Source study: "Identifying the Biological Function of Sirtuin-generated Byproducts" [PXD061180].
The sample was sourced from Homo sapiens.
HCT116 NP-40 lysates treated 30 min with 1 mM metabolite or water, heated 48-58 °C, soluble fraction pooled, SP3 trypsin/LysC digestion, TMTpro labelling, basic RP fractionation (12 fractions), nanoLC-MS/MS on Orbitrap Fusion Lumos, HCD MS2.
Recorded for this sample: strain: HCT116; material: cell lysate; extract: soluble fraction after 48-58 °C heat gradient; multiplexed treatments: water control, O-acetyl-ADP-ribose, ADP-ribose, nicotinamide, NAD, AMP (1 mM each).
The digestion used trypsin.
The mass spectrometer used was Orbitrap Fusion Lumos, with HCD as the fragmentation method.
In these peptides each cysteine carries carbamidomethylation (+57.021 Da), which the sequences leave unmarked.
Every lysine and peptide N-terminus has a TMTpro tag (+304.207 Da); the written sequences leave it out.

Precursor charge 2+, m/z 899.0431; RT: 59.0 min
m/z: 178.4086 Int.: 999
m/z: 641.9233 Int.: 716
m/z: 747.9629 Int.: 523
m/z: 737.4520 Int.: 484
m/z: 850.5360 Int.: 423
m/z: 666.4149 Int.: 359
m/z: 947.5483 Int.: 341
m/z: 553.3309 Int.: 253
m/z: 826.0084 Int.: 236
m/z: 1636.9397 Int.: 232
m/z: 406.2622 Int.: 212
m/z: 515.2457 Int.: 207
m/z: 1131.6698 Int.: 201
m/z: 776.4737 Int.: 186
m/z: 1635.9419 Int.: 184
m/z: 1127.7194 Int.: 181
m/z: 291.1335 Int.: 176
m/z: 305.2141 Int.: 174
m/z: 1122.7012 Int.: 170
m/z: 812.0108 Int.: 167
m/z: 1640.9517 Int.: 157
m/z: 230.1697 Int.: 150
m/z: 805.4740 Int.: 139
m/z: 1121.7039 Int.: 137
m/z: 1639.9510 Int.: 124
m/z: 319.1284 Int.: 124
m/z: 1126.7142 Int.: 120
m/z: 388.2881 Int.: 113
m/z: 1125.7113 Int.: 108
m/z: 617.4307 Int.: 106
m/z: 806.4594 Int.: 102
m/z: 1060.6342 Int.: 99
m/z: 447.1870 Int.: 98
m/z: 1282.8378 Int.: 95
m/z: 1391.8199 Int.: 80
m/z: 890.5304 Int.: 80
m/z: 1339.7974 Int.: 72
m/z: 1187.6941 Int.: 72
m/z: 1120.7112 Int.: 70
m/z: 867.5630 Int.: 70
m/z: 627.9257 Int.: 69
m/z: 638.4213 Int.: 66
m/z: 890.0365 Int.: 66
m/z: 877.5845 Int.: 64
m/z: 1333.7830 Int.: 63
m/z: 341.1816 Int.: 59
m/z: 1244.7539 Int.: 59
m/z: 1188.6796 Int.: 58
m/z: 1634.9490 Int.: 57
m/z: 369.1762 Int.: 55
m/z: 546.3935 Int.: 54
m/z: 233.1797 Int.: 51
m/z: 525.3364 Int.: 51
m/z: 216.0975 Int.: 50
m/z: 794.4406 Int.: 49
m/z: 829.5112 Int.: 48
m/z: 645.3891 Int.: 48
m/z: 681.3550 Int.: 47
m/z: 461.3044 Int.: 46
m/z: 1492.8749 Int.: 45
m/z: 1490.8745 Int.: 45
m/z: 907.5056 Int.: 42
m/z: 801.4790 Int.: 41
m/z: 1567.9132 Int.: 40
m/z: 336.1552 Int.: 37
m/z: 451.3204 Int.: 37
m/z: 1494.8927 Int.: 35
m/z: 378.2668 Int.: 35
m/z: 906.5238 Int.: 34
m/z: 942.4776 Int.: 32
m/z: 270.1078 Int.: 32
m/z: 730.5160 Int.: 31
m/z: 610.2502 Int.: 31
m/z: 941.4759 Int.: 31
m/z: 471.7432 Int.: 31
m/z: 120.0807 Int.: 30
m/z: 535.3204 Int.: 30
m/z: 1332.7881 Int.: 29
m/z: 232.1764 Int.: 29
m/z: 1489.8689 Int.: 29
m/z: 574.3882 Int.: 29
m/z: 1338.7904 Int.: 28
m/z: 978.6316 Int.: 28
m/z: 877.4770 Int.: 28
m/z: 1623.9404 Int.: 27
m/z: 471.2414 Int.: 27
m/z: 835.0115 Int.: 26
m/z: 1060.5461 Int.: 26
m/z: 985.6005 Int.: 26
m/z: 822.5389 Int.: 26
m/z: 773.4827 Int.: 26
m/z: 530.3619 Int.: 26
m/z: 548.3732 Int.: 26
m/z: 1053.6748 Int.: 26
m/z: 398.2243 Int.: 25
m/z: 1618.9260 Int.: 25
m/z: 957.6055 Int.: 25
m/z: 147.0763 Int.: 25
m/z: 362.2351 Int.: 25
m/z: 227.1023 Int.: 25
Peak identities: 147.0763 y1 | 515.2457 y5 | 947.5483 y6 | 1060.6342 y7 | 1131.6698 y8 | 1244.7539 y9 | 1391.8199 y10 | 406.2622 b1 | 553.3309 b2 | 666.4149 b3 | 737.4520 b4 | 850.5360 b5 | 1282.8378 b6 | 641.9233 b6^2+ | 747.9629 b8^2+ | 776.4737 b9^2+ | 826.0084 b10^2+ | 535.3204 b2-H2O | 378.2668 a1 | 525.3364 a2 | 638.4213 a3 | 822.5389 a5 | 890.0365 parent-H2O^2+ | 890.5304 parent-NH3^2+ | 270.1078 internal PDG | 369.1762 internal PDGV | 530.3619 internal KP | 546.3935 internal IK | 617.4307 internal AIK | 645.3891 internal KPD | 730.5160 internal IAIK | 120.0807 imm F | 305.2141 intact tag
Assignment: TFIAIKPDGVQ
Assignment confidence: 99%
Calculated monoisotopic mass: 1796.0693 Da | Precursor mass error: +1.3 ppm | Backbone bonds with an ion: 9 of 10 | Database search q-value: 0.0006 | Specificity: one end was not made by the enzyme | Residues whose order the peaks leave open: P7-D8